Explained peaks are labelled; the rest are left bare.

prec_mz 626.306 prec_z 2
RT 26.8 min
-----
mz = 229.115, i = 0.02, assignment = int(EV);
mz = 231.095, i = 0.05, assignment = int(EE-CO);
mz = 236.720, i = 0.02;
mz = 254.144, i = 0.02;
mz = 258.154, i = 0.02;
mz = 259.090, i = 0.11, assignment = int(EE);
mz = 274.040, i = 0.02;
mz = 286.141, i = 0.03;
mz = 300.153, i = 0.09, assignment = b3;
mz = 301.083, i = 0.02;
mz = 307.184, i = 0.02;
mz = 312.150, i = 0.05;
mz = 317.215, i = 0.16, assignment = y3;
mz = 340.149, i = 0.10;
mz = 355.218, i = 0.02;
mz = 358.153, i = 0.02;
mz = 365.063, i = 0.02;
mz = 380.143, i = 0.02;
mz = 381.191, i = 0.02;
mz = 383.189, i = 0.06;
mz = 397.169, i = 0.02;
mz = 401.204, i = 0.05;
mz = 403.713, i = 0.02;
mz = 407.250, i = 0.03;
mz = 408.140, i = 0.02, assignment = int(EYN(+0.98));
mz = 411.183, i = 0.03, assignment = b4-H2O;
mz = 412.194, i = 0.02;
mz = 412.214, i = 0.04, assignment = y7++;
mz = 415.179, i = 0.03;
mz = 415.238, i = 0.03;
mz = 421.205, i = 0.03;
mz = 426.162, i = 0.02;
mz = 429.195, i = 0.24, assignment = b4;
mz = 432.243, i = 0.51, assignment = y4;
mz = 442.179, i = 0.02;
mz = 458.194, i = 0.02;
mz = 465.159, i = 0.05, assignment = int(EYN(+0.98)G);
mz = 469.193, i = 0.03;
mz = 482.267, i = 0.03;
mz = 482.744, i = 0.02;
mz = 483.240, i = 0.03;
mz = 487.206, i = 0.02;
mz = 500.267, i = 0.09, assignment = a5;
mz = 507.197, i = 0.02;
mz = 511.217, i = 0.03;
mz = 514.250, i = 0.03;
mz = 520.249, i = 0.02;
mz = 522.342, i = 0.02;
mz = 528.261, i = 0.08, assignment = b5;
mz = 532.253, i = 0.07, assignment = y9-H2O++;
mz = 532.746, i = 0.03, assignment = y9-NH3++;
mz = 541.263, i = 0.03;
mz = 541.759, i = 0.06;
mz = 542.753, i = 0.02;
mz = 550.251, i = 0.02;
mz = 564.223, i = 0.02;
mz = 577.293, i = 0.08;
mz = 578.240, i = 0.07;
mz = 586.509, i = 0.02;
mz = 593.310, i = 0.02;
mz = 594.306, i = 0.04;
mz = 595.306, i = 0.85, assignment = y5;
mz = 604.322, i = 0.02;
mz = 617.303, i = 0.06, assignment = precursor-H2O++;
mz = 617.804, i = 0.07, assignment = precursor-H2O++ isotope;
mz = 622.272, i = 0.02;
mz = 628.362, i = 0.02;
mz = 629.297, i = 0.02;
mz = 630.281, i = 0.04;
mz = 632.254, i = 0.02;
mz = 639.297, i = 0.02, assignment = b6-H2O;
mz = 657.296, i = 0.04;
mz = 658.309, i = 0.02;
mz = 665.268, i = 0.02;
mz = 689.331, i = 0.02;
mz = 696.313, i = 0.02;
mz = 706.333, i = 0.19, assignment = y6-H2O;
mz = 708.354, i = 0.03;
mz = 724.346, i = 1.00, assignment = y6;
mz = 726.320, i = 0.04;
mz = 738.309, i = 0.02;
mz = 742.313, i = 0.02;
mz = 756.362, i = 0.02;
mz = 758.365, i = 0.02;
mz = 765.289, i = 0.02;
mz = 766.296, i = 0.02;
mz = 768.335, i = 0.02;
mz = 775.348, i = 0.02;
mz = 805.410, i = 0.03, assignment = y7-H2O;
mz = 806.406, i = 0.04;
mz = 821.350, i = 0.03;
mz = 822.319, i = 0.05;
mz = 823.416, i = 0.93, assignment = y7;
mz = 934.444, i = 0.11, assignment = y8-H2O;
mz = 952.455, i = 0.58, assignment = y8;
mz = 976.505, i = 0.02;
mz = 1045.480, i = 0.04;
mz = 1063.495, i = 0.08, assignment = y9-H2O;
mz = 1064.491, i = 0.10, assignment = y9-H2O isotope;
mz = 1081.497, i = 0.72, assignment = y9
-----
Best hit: GIEEVEYN(+0.98)GLK, 99%
Formula: C55H86N12O21
Monoisotopic mass: 1250.6030 Da
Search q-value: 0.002
Protein: Minor tail protein (29, Q9B092)
Residues: 515-525
Protein's organism: Mycobacterium phage

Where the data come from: Species sampled: Mycobacterium phage Bxb1. Recorded for this sample: material: purified phage particles; extract: SDS lysate, S-trap tryptic digest. Proteolytic enzyme: trypsin. The mass spectrometer used for acquisition was timsTOF Pro 2.